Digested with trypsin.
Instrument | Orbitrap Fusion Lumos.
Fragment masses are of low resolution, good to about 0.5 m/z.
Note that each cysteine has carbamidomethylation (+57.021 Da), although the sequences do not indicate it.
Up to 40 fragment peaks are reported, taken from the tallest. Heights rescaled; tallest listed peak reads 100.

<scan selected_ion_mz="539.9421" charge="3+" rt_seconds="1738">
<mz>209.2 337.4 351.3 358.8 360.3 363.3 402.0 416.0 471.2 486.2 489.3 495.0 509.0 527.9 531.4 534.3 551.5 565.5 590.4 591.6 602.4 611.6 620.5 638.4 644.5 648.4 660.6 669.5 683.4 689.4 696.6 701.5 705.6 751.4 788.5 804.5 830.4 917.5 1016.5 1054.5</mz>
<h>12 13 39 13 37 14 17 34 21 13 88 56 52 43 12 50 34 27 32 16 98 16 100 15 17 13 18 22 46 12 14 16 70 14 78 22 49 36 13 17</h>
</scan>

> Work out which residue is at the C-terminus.
R = arginine.

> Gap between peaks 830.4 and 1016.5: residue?
Observed difference: 186.1. Matching residue: tryptophan (W). Residue mass: 186.1.

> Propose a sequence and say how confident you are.
(-17.03)-QPGLGKHEWLEGQR [0.99]

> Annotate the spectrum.
y3 = 360.3, y4 = 489.3, y5 = 602.4, y6 = 788.5, y7 = 917.5, y8 = 1054.5, y8^2 = 527.9, y10^2 = 620.5, y12^2 = 705.6, b2 = 209.2, b7 = 701.5, b7^2 = 351.3, b8 = 830.4, b8^2 = 416.0, b9 = 1016.5, b9^2 = 509.0, b10^2 = 565.5, y4-H2O = 471.2, y12-H2O^2 = 696.6, b7-H2O = 683.4, prec-H2O^3 = 534.3

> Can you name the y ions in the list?
y3, y4, y5, y6, y7, y8, y10 and y12.

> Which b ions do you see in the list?
b2, b7, b8, b9 and b10.

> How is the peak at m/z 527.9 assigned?
That's y8^2 at m/z 527.9, in other words the last 8 residues (HEWLEGQR), charge 2+.

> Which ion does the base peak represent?
The ion y10^2 gives the peak at m/z 620.5; it corresponds to the last 10 residues (GKHEWLEGQR), charge 2+.